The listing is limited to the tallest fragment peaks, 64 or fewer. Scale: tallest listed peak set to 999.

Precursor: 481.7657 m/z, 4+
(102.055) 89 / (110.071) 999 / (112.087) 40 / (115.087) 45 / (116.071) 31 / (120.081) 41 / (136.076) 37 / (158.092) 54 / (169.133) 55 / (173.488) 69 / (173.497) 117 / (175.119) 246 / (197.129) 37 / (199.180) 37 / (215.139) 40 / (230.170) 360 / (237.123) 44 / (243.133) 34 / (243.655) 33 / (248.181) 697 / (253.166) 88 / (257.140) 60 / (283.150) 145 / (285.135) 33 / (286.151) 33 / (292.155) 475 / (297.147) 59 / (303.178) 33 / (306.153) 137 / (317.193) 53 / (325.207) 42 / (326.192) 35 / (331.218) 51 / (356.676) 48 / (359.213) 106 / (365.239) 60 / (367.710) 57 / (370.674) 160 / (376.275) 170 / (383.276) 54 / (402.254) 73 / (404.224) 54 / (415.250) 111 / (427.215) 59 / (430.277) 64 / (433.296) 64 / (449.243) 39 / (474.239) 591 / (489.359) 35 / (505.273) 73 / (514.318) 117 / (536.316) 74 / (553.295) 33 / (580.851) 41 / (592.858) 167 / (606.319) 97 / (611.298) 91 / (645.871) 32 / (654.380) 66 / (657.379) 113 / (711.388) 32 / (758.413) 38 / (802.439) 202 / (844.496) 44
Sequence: (+229.16)-EDHELLRPVTTTQR
Probability: 99%
PTMs: a TMT 6/10/11-plex tag on the N-terminus; Formula: C79[13C]4H139N24[15N]O27; Theoretical neutral mass: 1923.0377 Da; Mass error: -2.1 ppm; Matched intensity: 57%; Bond coverage: 11 of 13; Observed mass: 1923.034 Da
Annotation: 102.055 imm. E, 110.071 imm. H, 112.087 imm. R-NH3, 158.092 y1-NH3, 169.133 int PV-CO, 175.119 y1, 197.129 int PV, 215.139 int EL-CO, 230.170 intact tag, 243.133 int EL, 286.151 y2-NH3, 297.147 b3-H2O 2+, 303.178 y2, 306.153 b3 2+, 331.218 a1, 359.213 b1, 370.674 b4 2+, 383.276 int LLR, 404.224 y3, 427.215 b5 2+, 474.239 b2, 505.273 y4, 536.316 y9 2+, 553.295 b7-NH3 2+, 592.858 y10 2+, 606.319 y5, 611.298 b3, 657.379 y11 2+, 802.439 y7

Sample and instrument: Species of origin: Sus scrofa domesticus. Sample conditions: strain: Large White; material: myocardial tissue. The digestion used trypsin. The peptide ions were fragmented by HCD; the mass spectrometer was Orbitrap Fusion.